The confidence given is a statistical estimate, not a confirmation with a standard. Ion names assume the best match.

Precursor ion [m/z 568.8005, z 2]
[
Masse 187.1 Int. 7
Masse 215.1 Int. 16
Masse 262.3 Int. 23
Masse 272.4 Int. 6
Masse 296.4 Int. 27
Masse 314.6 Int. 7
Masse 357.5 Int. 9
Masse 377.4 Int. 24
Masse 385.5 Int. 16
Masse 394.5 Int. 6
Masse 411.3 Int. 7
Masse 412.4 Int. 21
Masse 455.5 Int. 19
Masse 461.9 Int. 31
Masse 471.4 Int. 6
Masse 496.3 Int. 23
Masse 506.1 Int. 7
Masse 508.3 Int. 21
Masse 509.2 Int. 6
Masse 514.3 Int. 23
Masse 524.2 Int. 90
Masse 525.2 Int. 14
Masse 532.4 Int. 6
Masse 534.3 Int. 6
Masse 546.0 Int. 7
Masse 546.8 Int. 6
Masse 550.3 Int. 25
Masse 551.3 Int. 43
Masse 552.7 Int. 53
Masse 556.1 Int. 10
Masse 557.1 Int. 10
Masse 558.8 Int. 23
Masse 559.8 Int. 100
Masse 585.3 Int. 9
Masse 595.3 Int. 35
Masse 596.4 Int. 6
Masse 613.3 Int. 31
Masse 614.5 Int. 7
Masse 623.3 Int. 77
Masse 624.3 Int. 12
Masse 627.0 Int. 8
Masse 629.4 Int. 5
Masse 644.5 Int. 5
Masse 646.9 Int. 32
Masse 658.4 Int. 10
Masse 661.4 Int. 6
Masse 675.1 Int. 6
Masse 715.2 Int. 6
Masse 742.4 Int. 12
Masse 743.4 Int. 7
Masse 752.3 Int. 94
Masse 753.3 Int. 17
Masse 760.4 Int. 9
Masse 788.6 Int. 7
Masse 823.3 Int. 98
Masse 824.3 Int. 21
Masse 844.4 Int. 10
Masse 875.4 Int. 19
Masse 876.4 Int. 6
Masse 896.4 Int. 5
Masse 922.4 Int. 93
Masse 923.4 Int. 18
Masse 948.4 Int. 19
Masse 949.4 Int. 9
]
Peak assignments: 524.2 is y4, 623.3 is y5 +V, 752.3 is y6 +E, 823.3 is y7 +A, 412.4 is y7++, 922.4 is y8 +V, 461.9 is y8++, 215.1 is b2 +LT, 514.3 is b5 +VAE, 613.3 is b6 +V, 760.4 is b7 +F, 875.4 is b8 +D, 496.3 is b5-H2O, 595.3 is b6-H2O, 742.4 is b7-H2O, 187.1 is a2, 585.3 is a6, 559.8 is parent-H2O++, 525.2 is y4 iso1, 596.4 is b6-H2O iso1, 624.3 is y5 iso1, 743.4 is b7-H2O iso1, 753.3 is y6 iso1, 824.3 is y7 iso1, 876.4 is b8 iso1, 923.4 is y8 iso1
Peptide call: LTVAEVFDSR
Confidence in the match: 99%
Modifications: none
Chemical formula: C50H81N13O17
Theoretical neutral mass: 1135.5873 Da
Error: -0.8 ppm
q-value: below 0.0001
Protein: Uncharacterized protein (BEMITA_LOCUS1593, A0A9P0A2P0)
Location: 23-32
Organism: Bemisia tabaci
Residues the ladder does not order: L1-T2, S9-R10

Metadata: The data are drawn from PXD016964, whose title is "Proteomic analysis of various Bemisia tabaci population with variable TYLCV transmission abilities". Organism: Bemisia tabaci. The sample: material: whole adult insects; medium: cotton seedlings. The protease here was trypsin. The instrument was LTQ Orbitrap Velos. Fragment tolerance: 0.5 m/z.